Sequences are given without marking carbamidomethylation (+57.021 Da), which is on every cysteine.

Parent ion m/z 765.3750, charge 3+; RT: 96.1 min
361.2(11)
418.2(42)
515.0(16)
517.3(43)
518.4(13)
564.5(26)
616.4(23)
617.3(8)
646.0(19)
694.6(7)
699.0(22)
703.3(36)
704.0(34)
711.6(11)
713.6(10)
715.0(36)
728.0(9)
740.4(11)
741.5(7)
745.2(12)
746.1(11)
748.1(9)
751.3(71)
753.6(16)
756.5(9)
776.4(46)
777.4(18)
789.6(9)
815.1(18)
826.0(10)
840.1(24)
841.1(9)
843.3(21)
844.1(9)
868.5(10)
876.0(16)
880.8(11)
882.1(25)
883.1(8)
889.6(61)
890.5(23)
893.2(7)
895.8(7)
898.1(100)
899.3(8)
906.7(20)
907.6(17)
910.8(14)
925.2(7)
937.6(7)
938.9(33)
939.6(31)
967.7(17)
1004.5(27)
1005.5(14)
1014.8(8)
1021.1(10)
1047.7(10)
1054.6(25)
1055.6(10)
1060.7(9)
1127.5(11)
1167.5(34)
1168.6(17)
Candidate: PRPFLEQCVYDLCVVGGER
How sure: high
Runners-up: none close
Explained intensity: 47%; Backbone bonds with an ion: 13 of 18; Protein match: IgGFc-binding protein (FCGBP, Q9Y6R7); Residues: 693-711; Species: Homo sapiens; Stretches of unproven order: P1-R2, P3-E6, G17-E18
Annotated peaks: 361.2 -> y3; 418.2 -> y4; 517.3 -> y5; 616.4 -> y6; 776.4 -> y7; 1004.5 -> y9; 1167.5 -> y10; 1021.1 -> y17^2; 740.4 -> b6; 868.5 -> b7; 515.0 -> b8^2; 1127.5 -> b9; 564.5 -> b9^2; 646.0 -> b10^2; 703.3 -> b11^2; 840.1 -> b13^2; 938.9 -> b15^2; 967.7 -> b16^2; 1060.7 -> b18^2; 694.6 -> b11-H2O^2; 889.6 -> b14^2 or y8; 518.4 -> y5 M+1; 617.3 -> y6 M+1; 741.5 -> b6 M+1; 777.4 -> y7 M+1; 1005.5 -> y9 M+1; 1168.6 -> y10 M+1

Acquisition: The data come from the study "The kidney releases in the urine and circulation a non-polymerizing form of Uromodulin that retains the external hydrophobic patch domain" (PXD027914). Origin (species): Homo sapiens. Conditions of this sample: method: Orbitrap Fusion Lumos, trypsin digest, CID. Protein digestion was performed with trypsin. Tandem mass spectra were obtained by CID. Fragments were measured at unit resolution, so match them within 0.5 m/z.